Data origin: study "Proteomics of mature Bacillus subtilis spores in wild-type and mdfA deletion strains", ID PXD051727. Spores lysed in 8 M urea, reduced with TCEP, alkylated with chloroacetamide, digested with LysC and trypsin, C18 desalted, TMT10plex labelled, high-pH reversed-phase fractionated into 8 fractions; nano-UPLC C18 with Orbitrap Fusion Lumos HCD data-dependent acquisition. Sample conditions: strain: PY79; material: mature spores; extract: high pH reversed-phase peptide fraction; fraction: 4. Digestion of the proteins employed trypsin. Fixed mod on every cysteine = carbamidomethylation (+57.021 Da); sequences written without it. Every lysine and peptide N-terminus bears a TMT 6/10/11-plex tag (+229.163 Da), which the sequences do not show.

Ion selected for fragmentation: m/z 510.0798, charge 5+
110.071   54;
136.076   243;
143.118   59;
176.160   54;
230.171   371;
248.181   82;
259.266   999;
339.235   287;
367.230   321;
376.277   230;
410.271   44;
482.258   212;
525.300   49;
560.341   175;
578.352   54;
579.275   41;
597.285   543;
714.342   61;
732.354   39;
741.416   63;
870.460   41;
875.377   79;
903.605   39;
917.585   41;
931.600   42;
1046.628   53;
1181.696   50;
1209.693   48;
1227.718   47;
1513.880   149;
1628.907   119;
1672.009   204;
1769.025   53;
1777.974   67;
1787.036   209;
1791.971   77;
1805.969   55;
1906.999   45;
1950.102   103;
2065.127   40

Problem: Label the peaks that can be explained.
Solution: b3 597.285; intact tag 230.171; b1 367.230; a1 339.235; Imm-Y 136.076; y1 376.277; b2 482.258; y8 1787.036; y7 1672.009; y2-H2O 560.341; y9 1950.102; b5 875.377; a9 1777.974; y3 741.416; b9 1805.969; Imm-H 110.071; y2 578.352; y8-H2O 1769.025; y5 1227.718; internal SKKE 931.600; b3-H2O 579.275; y4 870.460; internal DSKK 917.585; y10 2065.127

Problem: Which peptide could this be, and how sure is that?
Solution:
#1 HDDYDSKKEYW(ox)K (0.90)

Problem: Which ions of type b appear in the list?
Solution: b1, b2, b3, b5 and b9.

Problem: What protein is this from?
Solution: Spore coat protein G (cotG, P39801), residues 172 to 183.

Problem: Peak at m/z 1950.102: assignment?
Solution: m/z 1950.102 corresponds to y9, i.e. the last 9 residues (YDSKKEYWK), charge 1+.

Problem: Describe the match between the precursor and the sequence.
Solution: The mass error is +0.1 ppm, as the calculated m/z is 510.0798.